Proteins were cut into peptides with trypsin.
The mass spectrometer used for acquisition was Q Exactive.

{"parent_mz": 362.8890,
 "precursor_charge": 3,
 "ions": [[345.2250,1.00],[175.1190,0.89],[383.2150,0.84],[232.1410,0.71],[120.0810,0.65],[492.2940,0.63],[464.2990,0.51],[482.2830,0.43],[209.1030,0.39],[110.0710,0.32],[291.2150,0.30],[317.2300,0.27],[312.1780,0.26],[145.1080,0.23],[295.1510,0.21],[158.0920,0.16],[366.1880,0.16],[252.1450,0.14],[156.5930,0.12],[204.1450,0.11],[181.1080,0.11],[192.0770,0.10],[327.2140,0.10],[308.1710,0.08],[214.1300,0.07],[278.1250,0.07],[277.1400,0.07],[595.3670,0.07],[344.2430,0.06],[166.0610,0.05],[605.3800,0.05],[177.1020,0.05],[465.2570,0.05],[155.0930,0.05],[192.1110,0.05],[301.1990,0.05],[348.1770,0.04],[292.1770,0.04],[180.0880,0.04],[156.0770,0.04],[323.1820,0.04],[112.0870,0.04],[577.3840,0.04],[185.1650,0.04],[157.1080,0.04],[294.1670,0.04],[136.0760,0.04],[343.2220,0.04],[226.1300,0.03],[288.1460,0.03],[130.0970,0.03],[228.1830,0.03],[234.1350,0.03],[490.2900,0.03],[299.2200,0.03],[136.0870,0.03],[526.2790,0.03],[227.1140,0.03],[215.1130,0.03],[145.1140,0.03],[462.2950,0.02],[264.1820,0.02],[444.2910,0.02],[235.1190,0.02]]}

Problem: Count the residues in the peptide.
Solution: 8 amino acid residues.

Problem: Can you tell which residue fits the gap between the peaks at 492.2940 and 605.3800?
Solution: It works out to 113.0860, which fits leucine or isoleucine (L/I) (residue mass 113.0841).

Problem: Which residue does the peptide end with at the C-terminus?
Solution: That is arginine (R).

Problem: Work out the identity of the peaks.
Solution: b2 at 345.2250; y1 at 175.1190; y3 at 383.2150; b1 at 232.1410; F immonium at 120.0810; b3 at 492.2940; a3 at 464.2990; y4 at 482.2830; int(AH) at 209.1030; H immonium at 110.0710; a2 at 317.2300; y2 at 312.1780; cleaved tag at 145.1080; y2-NH3 at 295.1510; y1-NH3 at 158.0920; y3-NH3 at 366.1880; y2++ at 156.5930; a1 at 204.1450; int(AH-CO) at 181.1080; b2-H2O at 327.2140; int(VAH) at 308.1710; y5 at 595.3670; b4 at 605.3800; y4-NH3 at 465.2570; y3++ at 192.1110; R-NH3 immonium at 112.0870; a4 at 577.3840; y1-H2O at 157.1080; y2-H2O at 294.1670

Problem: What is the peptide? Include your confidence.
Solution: (+144.10)-SIFLVAHR, secure, 99%

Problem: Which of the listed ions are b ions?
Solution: b1, b2, b3 and b4.

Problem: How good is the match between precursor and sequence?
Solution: Referenced to the computed m/z of 362.8895, the error is -1.4 ppm.